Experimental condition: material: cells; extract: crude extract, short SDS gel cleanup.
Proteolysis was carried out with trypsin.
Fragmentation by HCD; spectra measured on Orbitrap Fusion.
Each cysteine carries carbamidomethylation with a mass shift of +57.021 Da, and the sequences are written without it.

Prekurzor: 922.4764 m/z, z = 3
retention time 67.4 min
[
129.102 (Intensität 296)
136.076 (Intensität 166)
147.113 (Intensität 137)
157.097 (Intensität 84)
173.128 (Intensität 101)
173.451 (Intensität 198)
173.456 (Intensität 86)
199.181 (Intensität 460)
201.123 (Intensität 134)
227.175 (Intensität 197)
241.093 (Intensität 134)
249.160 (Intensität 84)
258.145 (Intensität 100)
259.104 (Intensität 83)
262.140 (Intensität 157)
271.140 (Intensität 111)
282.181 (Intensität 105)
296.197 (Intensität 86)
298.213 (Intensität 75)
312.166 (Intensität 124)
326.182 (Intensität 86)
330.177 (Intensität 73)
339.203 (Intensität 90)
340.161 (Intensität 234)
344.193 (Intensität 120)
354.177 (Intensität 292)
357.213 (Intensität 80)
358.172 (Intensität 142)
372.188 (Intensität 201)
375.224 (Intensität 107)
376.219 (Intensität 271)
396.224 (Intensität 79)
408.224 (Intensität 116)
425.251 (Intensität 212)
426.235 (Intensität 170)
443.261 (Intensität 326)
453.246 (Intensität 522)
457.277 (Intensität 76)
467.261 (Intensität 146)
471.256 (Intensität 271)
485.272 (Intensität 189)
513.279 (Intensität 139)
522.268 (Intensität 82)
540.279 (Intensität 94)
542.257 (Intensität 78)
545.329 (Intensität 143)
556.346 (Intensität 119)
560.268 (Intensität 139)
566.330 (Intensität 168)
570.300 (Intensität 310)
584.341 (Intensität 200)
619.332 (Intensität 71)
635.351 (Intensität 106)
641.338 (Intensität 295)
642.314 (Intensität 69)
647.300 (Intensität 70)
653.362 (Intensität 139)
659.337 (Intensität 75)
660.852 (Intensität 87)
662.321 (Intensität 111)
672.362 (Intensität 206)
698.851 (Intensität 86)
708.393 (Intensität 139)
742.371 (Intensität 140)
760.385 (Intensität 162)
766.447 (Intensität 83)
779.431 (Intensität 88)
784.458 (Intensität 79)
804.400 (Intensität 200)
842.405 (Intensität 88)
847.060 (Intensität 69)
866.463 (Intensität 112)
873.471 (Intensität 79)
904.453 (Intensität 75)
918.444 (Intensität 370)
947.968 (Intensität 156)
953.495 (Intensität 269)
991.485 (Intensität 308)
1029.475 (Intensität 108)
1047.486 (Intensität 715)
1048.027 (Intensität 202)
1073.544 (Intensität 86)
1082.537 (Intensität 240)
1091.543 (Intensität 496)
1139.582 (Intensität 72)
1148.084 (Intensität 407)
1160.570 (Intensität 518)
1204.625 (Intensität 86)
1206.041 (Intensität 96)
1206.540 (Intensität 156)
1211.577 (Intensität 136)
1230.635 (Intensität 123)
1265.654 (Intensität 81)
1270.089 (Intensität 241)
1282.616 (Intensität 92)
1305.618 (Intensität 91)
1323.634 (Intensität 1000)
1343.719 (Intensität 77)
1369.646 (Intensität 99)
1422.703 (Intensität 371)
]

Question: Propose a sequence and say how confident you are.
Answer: VGGGSIISLSSTGNLVYIENYAGHGTAK
Chance of being right: 99%
Also possible: none

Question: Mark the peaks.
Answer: 1323.634 is y12; 1047.486 is y10; 453.246 is b6-H2O; 1160.570 is y11; 1091.543 is y21²⁺; 199.181 is int. II-CO; 1148.084 is y22²⁺; 1422.703 is y13; 918.444 is y9; 443.261 is a6; 570.300 is y6; 991.485 is y19²⁺; 129.102 is a2; 641.338 is y7; 376.219 is y4; 471.256 is b6; 1082.537 is y21-H2O²⁺; 340.161 is b5-H2O; 1048.027 is y20²⁺; 584.341 is b7; 804.400 is y8; 227.175 is int. II; 566.330 is b7-H2O; 136.076 is imm Y; 947.968 is y18²⁺; 358.172 is b5; 513.279 is y5; 653.362 is b8-H2O; 147.113 is y1; 201.123 is y2-NH3; 312.166 is y7-H2O²⁺; 1230.635 is b14; 556.346 is a7; 271.140 is b4; 662.321 is y12²⁺; 1029.475 is y10-H2O; 258.145 is int. GSI; 1305.618 is y12-H2O; 1204.625 is y23²⁺; 157.097 is b2; 259.104 is int. GGGS; 766.447 is b9-H2O; 784.458 is b9; 1343.719 is b15; 904.453 is y17²⁺; 330.177 is a5; 1139.582 is y22-NH3²⁺